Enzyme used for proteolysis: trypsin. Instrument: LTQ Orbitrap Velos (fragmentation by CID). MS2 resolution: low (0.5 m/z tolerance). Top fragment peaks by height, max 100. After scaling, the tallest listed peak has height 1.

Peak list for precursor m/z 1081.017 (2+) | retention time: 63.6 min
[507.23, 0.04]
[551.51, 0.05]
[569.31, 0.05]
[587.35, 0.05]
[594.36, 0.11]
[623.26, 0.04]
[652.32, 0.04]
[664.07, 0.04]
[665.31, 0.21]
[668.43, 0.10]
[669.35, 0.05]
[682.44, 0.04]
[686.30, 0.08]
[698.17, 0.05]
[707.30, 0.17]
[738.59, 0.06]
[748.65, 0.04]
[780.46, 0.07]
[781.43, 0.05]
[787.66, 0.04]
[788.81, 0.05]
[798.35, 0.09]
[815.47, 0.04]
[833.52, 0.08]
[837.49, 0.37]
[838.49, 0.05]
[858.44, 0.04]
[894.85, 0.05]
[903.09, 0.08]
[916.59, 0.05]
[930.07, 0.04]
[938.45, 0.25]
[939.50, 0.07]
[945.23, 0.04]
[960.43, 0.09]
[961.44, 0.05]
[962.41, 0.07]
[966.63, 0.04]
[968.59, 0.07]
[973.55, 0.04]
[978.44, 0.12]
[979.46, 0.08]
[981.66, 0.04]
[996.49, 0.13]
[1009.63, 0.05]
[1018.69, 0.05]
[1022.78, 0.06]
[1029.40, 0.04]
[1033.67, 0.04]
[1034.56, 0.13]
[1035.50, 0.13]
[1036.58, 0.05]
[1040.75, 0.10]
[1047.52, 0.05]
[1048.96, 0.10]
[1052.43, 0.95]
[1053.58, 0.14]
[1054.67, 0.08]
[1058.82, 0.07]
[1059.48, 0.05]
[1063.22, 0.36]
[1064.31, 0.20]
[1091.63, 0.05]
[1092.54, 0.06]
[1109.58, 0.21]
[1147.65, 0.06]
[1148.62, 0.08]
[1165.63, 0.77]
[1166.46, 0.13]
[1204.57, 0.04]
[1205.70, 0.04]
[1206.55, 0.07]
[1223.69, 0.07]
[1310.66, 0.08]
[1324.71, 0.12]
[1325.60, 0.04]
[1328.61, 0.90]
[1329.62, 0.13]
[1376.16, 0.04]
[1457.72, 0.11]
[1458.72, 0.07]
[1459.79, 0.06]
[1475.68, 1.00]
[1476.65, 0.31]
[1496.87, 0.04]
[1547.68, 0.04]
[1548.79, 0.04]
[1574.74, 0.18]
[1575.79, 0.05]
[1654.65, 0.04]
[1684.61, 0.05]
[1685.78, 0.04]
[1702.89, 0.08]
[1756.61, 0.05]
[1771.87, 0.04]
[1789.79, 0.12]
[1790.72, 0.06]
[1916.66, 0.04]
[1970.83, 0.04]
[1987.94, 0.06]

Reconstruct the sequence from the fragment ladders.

The precursor's neutral mass is 2160.019 Da, given m/z 1081.017 and charge 2+.

For the y series, read from the C-terminus and start from water plus a proton (19.018):
y(n) 507.23: +488.21 = a gap, not read here
y(n) 594.36: +87.13 = S
y(n) 665.31: +70.95 = A
y(n) 780.46: +115.15 = D
y(n) 837.49: +57.03 = G
y(n) 938.45: +100.96 = T
y(n) 1052.43: +113.98 = N
y(n) 1165.63: +113.20 = L/I
y(n) 1328.61: +162.98 = Y
y(n) 1475.68: +147.07 = F
y(n) 1574.74: +99.06 = V
y(n) 1702.89: +128.15 = K/Q
y(n) 1789.79: +86.90 = S
Between the last y ion and the whole peptide (MH+): 371.24 = a gap, not read here

b series, read from the N-terminus, starting from a proton (1.007):
b(n) 587.35: +586.34 = a gap, not read here
b(n) 686.30: +98.95 = V
b(n) 833.52: +147.22 = F
b(n) 996.49: +162.97 = Y
b(n) 1109.58: +113.09 = L/I
b(n) 1223.69: +114.11 = N
b(n) 1324.71: +101.02 = T
b(n) 1654.65: +329.94 = a gap, not read here
Remainder from the last b ion to MH+ minus water: 488.37 = a gap, not read here

Partial sequence: <gap 371.24>S(K/Q)VFYLNTGDAS<gap 488.21>. I and L are not distinguished.

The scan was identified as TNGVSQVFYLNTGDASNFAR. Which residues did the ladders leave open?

- TNGV: calculated 371.180, observed 371.24
- NFAR: calculated 488.250, observed 488.21
Peptide mass: 2160.024 Da (calculated).

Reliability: 99%
Fragment assignments: 507.23 [y4], 594.36 [y5], 665.31 [y6], 780.46 [y7], 837.49 [y8], 938.45 [y9], 1052.43 [y10], 1165.63 [y11], 1328.61 [y12], 1475.68 [y13], 1574.74 [y14], 1702.89 [y15], 1789.79 [y16], 973.55 [y18(2+)], 587.35 [b6], 686.30 [b7], 833.52 [b8], 996.49 [b9], 1109.58 [b10], 1223.69 [b11], 1324.71 [b12], 1654.65 [b16], 1034.56 [y10-H2O], 1147.65 [y11-H2O], 1148.62 [y11-NH3], 1310.66 [y12-H2O], 1457.72 [y13-H2O], 1771.87 [y16-H2O], 569.31 [b6-H2O], 668.43 [b7-H2O], 815.47 [b8-H2O], 978.44 [b9-H2O], 1091.63 [b10-H2O], 1092.54 [b10-NH3], 1206.55 [b11-NH3], 968.59 [a9], 838.49 [y8+i], 939.50 [y9+i], 1053.58 [y10+i], 1166.46 [y11+i], 1325.60 [b12+i], 1329.62 [y12+i], 1476.65 [y13+i], 1575.79 [y14+i], 1790.72 [y16+i]